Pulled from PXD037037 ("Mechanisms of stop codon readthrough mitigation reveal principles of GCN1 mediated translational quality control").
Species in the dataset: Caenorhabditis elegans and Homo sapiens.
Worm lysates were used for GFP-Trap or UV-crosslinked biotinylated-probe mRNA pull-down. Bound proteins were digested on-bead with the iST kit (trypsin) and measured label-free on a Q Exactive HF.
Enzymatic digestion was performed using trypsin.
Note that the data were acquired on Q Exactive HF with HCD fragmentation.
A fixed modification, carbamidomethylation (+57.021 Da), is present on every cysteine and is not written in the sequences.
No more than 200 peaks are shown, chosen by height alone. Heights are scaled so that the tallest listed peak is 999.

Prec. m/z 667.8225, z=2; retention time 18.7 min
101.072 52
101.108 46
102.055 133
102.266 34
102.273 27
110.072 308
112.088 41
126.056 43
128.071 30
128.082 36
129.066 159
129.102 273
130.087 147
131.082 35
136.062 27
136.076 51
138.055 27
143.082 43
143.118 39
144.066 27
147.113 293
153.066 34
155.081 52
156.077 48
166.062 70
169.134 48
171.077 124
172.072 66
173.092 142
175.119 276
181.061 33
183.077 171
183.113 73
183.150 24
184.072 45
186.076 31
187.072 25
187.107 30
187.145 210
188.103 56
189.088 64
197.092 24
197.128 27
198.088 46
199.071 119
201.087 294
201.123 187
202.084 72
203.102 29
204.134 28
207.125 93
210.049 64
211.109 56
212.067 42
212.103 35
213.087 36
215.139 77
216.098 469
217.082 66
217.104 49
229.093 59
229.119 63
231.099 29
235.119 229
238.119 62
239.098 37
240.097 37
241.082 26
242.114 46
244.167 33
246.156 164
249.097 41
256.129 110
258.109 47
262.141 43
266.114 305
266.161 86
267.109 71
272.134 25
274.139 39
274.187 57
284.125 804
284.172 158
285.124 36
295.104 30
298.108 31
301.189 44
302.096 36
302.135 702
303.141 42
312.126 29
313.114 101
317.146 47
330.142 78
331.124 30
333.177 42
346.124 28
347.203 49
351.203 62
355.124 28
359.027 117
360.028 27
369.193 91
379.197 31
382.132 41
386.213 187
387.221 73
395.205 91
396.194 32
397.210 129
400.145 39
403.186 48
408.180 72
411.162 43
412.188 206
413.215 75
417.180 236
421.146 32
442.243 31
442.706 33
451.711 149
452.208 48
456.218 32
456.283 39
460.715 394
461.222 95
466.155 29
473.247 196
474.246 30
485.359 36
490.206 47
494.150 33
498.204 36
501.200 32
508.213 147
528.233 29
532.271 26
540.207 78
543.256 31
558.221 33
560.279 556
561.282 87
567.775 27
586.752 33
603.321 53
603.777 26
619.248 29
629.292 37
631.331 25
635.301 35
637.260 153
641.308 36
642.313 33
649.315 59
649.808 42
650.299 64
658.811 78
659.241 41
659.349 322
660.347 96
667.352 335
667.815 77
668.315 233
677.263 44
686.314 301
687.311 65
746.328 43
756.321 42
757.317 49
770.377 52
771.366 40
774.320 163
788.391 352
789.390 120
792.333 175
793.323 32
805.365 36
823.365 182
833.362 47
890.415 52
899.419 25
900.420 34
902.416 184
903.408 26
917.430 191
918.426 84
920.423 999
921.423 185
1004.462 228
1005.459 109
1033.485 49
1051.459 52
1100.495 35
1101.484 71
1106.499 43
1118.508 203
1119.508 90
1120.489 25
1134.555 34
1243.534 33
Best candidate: EATIPHGTDEHK (prob. 99%)
Modified residues: none | Chemical formula: C56H87N17O21 | Monoisotopic mass: 1333.6262 Da | Explained intensity: 42% | Bond coverage: 9 of 11 | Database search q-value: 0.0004 | Source protein: Protein F37C4.5 (CELE_ZK1055.7, O76449)
What each peak is: 147.113 = y(1), 284.172 = y(2), 413.215 = y(3), 629.292 = y(5), 686.314 = y(6), 823.365 = y(7), 412.188 = y(7)^2, 920.423 = y(8), 460.715 = y(8)^2, 1134.555 = y(10), 201.087 = b(2), 302.135 = b(3), 129.102 = y(1)-H2O, 130.087 = y(1)-NH3, 266.161 = y(2)-H2O, 395.205 = y(3)-H2O, 805.365 = y(7)-H2O, 403.186 = y(7)-H2O^2, 902.416 = y(8)-H2O, 451.711 = y(8)-H2O^2, 183.077 = b(2)-H2O, 284.125 = b(3)-H2O, 397.210 = b(4)-H2O, 102.055 = a(1), 173.092 = a(2), 274.139 = a(3), 658.811 = parent-H2O^2, 187.145 = int. TI-CO, 189.088 = int. TD-CO, 197.128 = int. TI-H2O, 199.071 = int. TD-H2O, 207.125 = int. PH-CO, 215.139 = int. TI, 217.082 = int. TD, 235.119 = int. PH, 249.097 = int. EH-H2O, 267.109 = int. EH, 346.124 = int. TDE, 411.162 = int. HGTD, 508.213 = int. PHGTD, 637.260 = int. PHGTDE, 101.108 = immonium K, 110.072 = immonium H, 303.141 = b(3) isotope, 452.208 = y(8)-H2O^2 isotope, 687.311 = y(6) isotope, 921.423 = y(8) isotope
Likely interfering peptide: TNNSEEVSSPNR/2 at m/z 667.30, with 175.119 = y(1), 216.098 = b(2), 330.142 = b(3), 386.213 = y(3), 473.247 = y(4), 560.279 = y(5), 659.349 = y(6), 788.391 = y(7), 917.430 = y(8), 1004.462 = y(9), 1118.508 = y(10)